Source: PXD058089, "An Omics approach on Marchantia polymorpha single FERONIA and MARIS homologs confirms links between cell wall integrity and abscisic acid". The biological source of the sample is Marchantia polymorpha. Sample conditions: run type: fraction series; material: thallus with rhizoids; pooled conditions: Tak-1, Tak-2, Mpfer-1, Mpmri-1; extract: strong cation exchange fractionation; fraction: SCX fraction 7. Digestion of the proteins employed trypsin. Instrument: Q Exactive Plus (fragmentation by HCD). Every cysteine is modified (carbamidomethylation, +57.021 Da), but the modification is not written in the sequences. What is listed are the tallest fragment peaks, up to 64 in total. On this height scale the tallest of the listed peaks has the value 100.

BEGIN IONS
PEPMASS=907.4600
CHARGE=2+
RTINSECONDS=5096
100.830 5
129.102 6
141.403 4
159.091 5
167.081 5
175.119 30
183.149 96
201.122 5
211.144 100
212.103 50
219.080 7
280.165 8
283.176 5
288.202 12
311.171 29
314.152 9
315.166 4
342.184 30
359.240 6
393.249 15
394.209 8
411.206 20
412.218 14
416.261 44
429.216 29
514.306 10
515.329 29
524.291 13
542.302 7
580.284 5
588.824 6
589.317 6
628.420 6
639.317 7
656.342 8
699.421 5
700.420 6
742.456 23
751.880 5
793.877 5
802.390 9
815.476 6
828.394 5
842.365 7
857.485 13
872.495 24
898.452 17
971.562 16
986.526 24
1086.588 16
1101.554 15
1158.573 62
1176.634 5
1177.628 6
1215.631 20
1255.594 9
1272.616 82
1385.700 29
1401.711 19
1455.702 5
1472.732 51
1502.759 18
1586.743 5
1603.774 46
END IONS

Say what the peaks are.
175.119 = y1 +R; 288.202 = y2 +L; 359.240 = y3 +A; 416.261 = y4 +G; 515.329 = y5 +V; 628.420 = y6 +I; 742.456 = y7 +N; 857.485 = y8 +D; 986.526 = y9 +E; 1101.554 = y10 +D; 1158.573 = y11 +G; 1272.616 = y12 +N; 1385.700 = y13 +L; 1472.732 = y14 +S; 1603.774 = y15 +M; 802.390 = y15(2+); 211.144 = b2 +PI; 342.184 = b3 +M; 429.216 = b4 +S; 542.302 = b5 +L; 656.342 = b6 +N; 828.394 = b8 +GD; 1255.594 = y12-NH3; 1586.743 = y15-NH3; 793.877 = y15-NH3(2+); 411.206 = b4-H2O; 524.291 = b5-H2O; 639.317 = b6-NH3; 183.149 = a2; 514.306 = a5; 898.452 = precursor-H2O(2+); 201.122 = SL internal; 219.080 = MS internal; 315.166 = SLN internal

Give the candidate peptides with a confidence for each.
{"PIMSLNGDEDNIVGALR": "99%"}

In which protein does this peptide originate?
BRO1 domain-containing protein (Mp_3g15580, A0AAF6B155), residues 548 to 564; the same sequence is also encoded elsewhere (other genes: 1).

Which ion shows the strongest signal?
At m/z 211.144 the ion is b2, which denotes the first 2 residues (PI), charge 1+.

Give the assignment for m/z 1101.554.
m/z 1101.554: y10, the last 10 residues (DEDNIVGALR), charge 1+.

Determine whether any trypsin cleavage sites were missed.
No site was missed.